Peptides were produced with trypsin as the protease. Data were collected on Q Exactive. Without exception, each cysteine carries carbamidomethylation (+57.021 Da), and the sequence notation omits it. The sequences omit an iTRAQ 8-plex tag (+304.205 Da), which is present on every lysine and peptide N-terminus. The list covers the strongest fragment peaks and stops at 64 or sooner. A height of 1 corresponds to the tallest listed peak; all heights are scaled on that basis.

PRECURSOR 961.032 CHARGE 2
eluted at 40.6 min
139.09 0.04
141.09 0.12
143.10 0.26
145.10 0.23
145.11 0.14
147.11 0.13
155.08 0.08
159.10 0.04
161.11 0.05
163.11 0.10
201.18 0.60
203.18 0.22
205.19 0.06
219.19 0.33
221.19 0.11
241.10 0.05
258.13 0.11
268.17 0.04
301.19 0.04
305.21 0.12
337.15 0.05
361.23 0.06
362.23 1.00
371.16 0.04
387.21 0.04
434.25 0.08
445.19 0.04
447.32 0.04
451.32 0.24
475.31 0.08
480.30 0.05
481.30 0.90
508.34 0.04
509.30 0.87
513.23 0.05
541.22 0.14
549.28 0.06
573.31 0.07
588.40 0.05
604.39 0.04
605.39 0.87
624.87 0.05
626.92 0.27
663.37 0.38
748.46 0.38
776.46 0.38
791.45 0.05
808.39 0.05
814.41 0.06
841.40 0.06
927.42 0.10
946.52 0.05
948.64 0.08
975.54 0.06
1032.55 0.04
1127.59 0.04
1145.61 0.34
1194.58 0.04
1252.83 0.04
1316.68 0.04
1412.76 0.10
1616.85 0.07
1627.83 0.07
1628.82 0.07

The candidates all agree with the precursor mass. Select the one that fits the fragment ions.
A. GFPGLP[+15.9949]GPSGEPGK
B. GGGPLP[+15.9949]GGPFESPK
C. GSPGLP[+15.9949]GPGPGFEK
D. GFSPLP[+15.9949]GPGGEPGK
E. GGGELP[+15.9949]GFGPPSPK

GFPGLP[+15.9949]GPSGEPGK (A).

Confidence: 90%
Interpreted peaks:
155.08  int(PG)
268.17  int(PGL)
305.21  cleaved tag
362.23  b1
371.16  int(PSGE)
451.32  y1
481.30  a2
508.34  y2
509.30  b2
541.22  int(P[+15.9949]GPSGE)
573.31  y9^2+
605.39  y3
663.37  b4
748.46  a5
776.46  b5
791.45  y5
946.52  b7
975.54  y7
1032.55  y8
1127.59  y9-H2O
1145.61  y9
1316.68  b11
1412.76  y12